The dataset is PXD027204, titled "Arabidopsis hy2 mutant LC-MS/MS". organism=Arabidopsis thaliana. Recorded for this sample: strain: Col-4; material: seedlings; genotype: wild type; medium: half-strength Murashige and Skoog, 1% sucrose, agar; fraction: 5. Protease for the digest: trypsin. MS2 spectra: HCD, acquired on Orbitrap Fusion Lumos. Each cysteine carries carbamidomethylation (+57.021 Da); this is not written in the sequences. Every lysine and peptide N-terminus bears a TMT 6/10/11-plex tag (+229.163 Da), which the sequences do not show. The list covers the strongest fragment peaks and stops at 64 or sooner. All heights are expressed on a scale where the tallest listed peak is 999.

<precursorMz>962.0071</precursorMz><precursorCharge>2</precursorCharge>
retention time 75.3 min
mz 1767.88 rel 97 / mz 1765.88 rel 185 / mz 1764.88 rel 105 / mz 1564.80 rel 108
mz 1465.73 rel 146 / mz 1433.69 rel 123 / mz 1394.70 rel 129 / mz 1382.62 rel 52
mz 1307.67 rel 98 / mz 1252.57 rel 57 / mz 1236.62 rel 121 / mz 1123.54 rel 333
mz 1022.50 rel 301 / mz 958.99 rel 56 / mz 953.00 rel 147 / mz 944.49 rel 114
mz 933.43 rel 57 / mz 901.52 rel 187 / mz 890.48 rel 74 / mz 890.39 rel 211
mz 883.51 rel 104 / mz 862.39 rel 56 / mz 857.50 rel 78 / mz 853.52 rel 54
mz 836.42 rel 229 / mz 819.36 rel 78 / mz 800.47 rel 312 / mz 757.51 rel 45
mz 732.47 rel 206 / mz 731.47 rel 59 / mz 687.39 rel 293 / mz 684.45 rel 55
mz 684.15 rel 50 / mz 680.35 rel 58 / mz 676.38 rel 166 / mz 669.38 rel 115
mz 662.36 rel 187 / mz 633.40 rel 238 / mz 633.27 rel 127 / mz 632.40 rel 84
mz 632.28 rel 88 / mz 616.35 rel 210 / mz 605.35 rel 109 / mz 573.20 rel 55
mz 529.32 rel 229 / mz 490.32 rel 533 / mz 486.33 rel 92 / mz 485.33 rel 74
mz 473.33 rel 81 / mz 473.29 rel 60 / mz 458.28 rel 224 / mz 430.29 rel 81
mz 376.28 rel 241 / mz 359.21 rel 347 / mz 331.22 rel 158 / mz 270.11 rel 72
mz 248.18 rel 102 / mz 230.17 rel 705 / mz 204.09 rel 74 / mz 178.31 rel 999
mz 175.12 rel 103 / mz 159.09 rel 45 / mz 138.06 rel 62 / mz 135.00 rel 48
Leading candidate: EVASALTWCADNK
Reliability: 99%
Elemental formula: C78[13C]8H137N19[15N]2O26S | Monoisotopic mass: 1921.9973 Da | Intensity explained: 58% | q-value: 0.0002 | Precursor neutral mass: 1922.000 Da
Ions assigned:
Imm-W: 159.09
tag ion: 230.17
a1+: 331.22
b1+: 359.21
y1+: 376.28
a2+: 430.29
b2+: 458.28
y2-NH3+: 473.29
y2+: 490.32
b3+: 529.32
y3+: 605.35
b4+: 616.35
b5-H2O+: 669.38
y4+: 676.38
b5+: 687.39
b6+: 800.47
y5+: 836.42
b7-H2O+: 883.51
b7+: 901.52
parent-H2O++: 953.00
y6+: 1022.50
y7+: 1123.54
y8+: 1236.62
y9+: 1307.67
y10+: 1394.70
b11+: 1433.69
y11+: 1465.73
y12+: 1564.80